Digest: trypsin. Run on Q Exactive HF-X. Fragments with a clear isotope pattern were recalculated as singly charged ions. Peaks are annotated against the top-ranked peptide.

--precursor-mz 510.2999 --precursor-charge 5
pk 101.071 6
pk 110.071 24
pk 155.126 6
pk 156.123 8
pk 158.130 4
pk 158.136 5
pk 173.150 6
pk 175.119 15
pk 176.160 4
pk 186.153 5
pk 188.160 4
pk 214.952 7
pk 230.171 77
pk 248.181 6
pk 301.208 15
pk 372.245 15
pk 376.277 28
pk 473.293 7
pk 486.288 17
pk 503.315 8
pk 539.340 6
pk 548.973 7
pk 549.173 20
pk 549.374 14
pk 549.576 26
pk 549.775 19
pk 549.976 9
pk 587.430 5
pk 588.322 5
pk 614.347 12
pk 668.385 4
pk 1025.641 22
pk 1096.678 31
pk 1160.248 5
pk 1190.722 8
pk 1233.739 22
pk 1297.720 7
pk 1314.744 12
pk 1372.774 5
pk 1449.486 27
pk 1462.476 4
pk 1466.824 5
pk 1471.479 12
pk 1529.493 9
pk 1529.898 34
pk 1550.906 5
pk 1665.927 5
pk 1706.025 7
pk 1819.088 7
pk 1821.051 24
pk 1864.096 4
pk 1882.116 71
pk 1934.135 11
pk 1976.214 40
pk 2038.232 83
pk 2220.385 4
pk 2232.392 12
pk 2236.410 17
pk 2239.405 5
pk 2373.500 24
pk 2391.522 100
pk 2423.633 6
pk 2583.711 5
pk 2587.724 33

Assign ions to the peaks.
tag ion (230.171), y(5) (1096.678), y(1) (376.277), immonium H (110.071), y(9) (1821.051), y(4) (1025.641), y(6) (1233.739), b(3) (486.288), b(1) (301.208), b(2) (372.245), b(4) (614.347), b(8) (1314.744), y(10) (1934.135), y(8) (1706.025), b(8)-NH3 (1297.720), y(2) (539.340), immonium Q (101.071), internal DK[TMT6plex]D (588.322), y(3) (668.385)

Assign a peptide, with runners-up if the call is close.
{"[TMT6plex]-AANQLDK[TMT6plex]DHAK[TMT6plex]EYK[TMT6plex]": "high"}